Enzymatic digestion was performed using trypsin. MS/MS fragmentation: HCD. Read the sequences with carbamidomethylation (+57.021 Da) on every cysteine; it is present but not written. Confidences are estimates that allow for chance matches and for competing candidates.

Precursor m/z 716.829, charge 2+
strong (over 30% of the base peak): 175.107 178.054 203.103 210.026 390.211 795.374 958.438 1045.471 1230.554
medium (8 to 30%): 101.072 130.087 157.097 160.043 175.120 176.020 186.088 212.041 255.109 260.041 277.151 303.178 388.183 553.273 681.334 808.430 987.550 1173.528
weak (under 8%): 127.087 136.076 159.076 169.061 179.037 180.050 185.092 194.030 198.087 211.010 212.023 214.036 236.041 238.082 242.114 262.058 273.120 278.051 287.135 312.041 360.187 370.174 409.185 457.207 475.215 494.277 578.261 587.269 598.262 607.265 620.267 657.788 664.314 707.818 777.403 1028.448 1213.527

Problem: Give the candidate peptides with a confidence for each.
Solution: TTGQSYNQYSQR (99%)

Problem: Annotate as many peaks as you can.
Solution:
  101.072 Imm-Q
  136.076 Imm-Y
  159.076 int TG
  175.107 a_2
  175.120 y_1
  185.092 b_2-H2O
  186.088 int GQ
  203.103 b_2
  242.114 b_3-H2O
  255.109 int GQS-H2O
  273.120 int GQS
  287.135 int TGQ
  303.178 y_2
  360.187 a_4
  370.174 b_4-H2O
  388.183 b_4
  390.211 y_3
  457.207 b_5-H2O
  475.215 b_5
  553.273 y_4
  578.261 y_9-H2O++
  587.269 y_9++
  607.265 y_10-NH3++
  620.267 b_6-H2O
  657.788 y_11-NH3++
  681.334 y_5
  707.818 precursor-H2O++
  795.374 y_6
  958.438 y_7
  1028.448 y_8-NH3
  1045.471 y_8
  1173.528 y_9
  1213.527 y_10-NH3
  1230.554 y_10

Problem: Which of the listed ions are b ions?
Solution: b2, b4 and b5.

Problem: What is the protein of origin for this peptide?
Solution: Fibronectin (FN1, P02751), residues 2436 to 2447.